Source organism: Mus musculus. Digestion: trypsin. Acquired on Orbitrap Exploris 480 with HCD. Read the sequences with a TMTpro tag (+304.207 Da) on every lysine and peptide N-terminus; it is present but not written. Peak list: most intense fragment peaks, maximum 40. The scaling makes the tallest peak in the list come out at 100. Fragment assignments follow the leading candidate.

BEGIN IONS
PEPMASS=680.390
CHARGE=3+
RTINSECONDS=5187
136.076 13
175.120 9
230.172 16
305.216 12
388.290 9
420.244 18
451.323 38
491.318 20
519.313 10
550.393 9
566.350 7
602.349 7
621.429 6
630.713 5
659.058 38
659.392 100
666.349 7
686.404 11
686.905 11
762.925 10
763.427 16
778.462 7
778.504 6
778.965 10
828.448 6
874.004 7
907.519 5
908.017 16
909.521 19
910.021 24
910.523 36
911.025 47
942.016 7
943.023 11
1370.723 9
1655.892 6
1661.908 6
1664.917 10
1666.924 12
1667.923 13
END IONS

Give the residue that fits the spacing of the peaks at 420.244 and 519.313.
The gap is 99.069, which matches valine (V), residue mass 99.068.

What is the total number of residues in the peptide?
It has 12 residues.

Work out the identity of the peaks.
whole tag 305.216, b1 420.244, y1 451.323, a2 491.318, b2 519.313, y2 566.350, b3-CH4SO 602.349, prec-CH4SO 3+ 659.058, b3 666.349, y4 778.504, b5-CH4SO 828.448

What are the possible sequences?
DVM[+15.9949]PEVNRVLDK, 0.99

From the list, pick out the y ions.
y1, y2 and y4.